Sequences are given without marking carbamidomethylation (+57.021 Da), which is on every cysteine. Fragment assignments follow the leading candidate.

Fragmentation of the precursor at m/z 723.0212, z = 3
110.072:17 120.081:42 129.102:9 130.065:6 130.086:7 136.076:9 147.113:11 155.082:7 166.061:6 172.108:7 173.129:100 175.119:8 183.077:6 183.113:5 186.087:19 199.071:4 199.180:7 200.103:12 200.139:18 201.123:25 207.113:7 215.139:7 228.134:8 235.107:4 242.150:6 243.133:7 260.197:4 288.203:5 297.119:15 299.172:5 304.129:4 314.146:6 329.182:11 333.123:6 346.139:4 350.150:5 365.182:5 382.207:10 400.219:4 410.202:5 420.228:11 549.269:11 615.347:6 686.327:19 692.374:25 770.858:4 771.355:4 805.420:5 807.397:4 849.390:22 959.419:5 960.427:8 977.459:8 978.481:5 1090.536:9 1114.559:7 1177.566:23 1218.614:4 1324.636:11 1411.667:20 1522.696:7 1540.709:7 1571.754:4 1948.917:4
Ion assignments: {"147.113": "y1+", "260.197": "y2+", "420.228": "y3+", "549.269": "y4+", "686.327": "y5+", "849.390": "y6+", "977.459": "y7+", "1090.536": "y8+", "1177.566": "y9+", "1324.636": "y10+", "1411.667": "y11+", "1540.709": "y12+", "770.858": "y12++", "201.123": "b2+", "329.182": "b3+", "400.219": "b4+", "129.102": "y1-H2O+", "130.086": "y1-NH3+", "960.427": "y7-NH3+", "1522.696": "y12-H2O+", "1948.917": "y16-H2O+", "183.113": "b2-H2O+", "382.207": "b4-H2O+", "173.129": "a2+", "172.108": "internal QA-CO", "186.087": "internal AN", "200.103": "internal QA", "200.139": "internal NI-CO", "207.113": "internal SF-CO", "215.139": "internal IE-CO", "228.134": "internal NI", "235.107": "internal SF", "242.150": "internal LQ", "243.133": "internal IE", "299.172": "internal ANI", "314.146": "internal QAN", "110.072": "imm H", "120.081": "imm F", "136.076": "imm Y", "771.355": "y12++ M+1"}
Proposed peptides:
  SLQANIESFSLQYHECLK | 99%
Modifications: only the fixed ones
Elemental formula: C95H147N25O31S
Backbone bonds with an ion: 15 of 17

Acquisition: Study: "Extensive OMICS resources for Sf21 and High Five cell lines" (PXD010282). Species listed for the study: Spodoptera frugiperda and Trichoplusia ni. Recorded for this sample: strain: Sf21; material: cells; extract: tryptic peptides, high pH reversed-phase prefractionated; method: MaxQuant Andromeda peak list, HCD FTMS. Digestion enzyme: trypsin. The software merged each recognised isotope cluster into one peak at charge 1.